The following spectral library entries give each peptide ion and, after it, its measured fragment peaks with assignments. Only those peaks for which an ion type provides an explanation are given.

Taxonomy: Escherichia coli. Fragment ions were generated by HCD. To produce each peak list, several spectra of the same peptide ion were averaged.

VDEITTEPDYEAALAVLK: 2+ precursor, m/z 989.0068
```
136.076	11% <immonium Y>
147.113	7% <y1>
187.108	7% <a2>
197.129	8% <internal IT-H2O>
215.103	41% <b2>
215.138	12% <internal IT>
243.134	7% <internal EI>
245.077	26% <internal DE>
260.197	7% <y2>
316.150	8% <a3>
344.145	73% <b3>
358.161	15% <internal DEI>
429.235	11% <a4>
430.302	13% <y4>
457.229	12% <b4>
540.266	6% <b5-H2O>
543.387	9% <y5>
576.227	8% <internal PDYEA>
614.423	7% <y6>
647.267	15% <internal PDYEAA>
685.462	8% <y7>
770.355	6% <b7-H2O>
977.570	8% <y9>
1189.648	100% <y11>
1318.691	17% <y12>
1419.740	19% <y13>
1520.791	24% <y14>
```
Confidence: very high

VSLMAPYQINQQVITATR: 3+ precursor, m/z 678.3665
```
175.119	18% <y1>
187.108	16% <b2>
201.124	13% <internal SL>
233.128	27% <internal PY-CO>
261.123	23% <internal PY>
276.167	14% <y2>
282.181	46% <b3-H2O>
292.130	13% <internal YQ>
300.193	20% <b3>
347.204	19% <y3>
371.171	13% <internal NQQ>
389.182	74% <internal PYQ>
403.198	23% <internal SLMA>
448.252	62% <y4>
502.269	27% <b5>
561.336	100% <y5>
660.405	74% <y6>
744.366	13% <internal PYQINQ>
766.413	36% <y13(2+)>
788.464	55% <y7>
872.427	12% <b8-H2O>
916.522	34% <y8>
1012.549	17% <y9-H2O>
1013.545	33% <y9-NH3>
1030.565	66% <y9>
1143.650	32% <y10>
1271.708	14% <y11>
```
Confidence: very high

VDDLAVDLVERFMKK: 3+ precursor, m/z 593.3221
```
120.082	19% <immonium F>
129.102	49% <y1-H2O>
130.086	22% <y1-NH3>
147.113	32% <y1>
187.108	49% <a2>
215.103	50% <b2>
300.155	30% <internal DLA>
330.129	70% <b3>
344.145	36% <internal DDL>
415.178	25% <internal DDLA>
583.328	23% <y9(2+)>
632.857	46% <y10(2+)>
668.377	97% <y11(2+)>
724.916	35% <y12(2+)>
782.429	100% <y13(2+)>
839.947	97% <y14(2+)>
1165.631	38% <y9>
```
Confidence: very high

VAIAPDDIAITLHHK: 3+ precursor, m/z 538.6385
```
129.103	78% <y1-H2O>
130.087	21% <y1-NH3>
143.119	100% <a2>
147.114	34% <y1>
171.114	75% <b2>
213.088	18% <internal PD>
284.171	25% <y2>
328.116	61% <internal PDD>
399.153	18% <internal APDD>
421.233	24% <y3>
441.199	17% <internal PDDI>
617.349	46% <y5-H2O>
630.345	61% <y11(2+)>
635.366	41% <y5>
748.453	30% <y6>
801.474	22% <y7-H2O>
819.488	56% <y7>
```
Confidence: very high